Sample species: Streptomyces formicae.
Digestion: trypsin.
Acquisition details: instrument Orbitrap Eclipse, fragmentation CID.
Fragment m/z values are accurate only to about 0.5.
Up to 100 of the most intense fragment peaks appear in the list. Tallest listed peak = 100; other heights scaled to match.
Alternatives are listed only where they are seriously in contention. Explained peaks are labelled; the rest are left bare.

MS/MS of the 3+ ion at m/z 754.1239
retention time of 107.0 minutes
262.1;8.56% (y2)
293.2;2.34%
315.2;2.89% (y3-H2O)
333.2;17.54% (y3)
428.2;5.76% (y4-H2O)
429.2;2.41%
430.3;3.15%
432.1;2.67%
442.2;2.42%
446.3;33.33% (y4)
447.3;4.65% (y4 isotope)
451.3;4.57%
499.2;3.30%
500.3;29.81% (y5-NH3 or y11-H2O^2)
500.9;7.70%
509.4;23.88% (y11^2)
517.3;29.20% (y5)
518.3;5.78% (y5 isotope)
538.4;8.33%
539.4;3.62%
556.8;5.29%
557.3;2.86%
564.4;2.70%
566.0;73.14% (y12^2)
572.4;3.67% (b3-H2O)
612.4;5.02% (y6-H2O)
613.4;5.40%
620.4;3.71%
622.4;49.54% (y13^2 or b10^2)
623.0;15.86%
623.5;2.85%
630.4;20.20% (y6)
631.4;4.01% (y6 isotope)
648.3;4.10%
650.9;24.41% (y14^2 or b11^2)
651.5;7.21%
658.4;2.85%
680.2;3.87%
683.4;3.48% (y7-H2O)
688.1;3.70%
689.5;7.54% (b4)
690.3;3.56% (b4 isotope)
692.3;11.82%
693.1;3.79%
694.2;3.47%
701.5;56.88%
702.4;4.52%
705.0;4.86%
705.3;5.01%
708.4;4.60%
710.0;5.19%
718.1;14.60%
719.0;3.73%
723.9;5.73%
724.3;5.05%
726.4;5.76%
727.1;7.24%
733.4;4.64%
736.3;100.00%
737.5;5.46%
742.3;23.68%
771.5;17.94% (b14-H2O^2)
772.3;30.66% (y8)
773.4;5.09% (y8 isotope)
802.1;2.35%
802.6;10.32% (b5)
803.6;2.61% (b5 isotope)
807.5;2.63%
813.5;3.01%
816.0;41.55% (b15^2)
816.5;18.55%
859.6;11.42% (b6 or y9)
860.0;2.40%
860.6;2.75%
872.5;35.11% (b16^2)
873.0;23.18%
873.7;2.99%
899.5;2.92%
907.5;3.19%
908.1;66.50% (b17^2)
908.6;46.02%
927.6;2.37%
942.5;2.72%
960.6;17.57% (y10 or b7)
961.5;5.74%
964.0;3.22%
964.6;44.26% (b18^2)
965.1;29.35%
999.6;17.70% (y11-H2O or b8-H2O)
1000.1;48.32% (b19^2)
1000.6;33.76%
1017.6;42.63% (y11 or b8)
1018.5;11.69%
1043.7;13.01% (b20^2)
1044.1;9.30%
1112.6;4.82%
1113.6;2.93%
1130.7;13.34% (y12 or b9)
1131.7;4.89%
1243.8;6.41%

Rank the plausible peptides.
(+304.21)-TALVIGTGLIGTSAALALASR (confidence 99%)

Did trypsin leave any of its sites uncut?
No site was missed.